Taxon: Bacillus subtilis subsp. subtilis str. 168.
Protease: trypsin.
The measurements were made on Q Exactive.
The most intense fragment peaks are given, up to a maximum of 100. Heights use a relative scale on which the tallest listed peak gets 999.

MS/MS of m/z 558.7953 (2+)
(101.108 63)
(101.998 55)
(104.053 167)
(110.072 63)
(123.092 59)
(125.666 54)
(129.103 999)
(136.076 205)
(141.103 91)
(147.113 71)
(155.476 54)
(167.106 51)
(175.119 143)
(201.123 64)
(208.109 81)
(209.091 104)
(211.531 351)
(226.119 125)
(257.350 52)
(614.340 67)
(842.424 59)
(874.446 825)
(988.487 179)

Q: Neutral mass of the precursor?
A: By the relation M = (m/z − 1.00728) × 2, M is 1115.576 Da.

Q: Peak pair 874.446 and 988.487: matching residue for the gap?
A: For a gap of 114.041, the match is asparagine (N), with residue mass 114.043.

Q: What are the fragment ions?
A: a1+ at 101.108 | immonium Y at 136.076 | y1+ at 175.119 | b2-NH3+ at 226.119 | y4+ at 614.340 | y6+ at 874.446 | y7+ at 988.487

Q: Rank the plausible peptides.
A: KNPYYYLR, high

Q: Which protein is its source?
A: Fructose-1,6-bisphosphatase class 3 (fbp, Q45597), residues 498 to 505.

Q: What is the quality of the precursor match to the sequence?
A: Calculated m/z 558.7955 implies an error of -0.3 ppm.

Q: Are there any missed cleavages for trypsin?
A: The peptide has 1, after K1.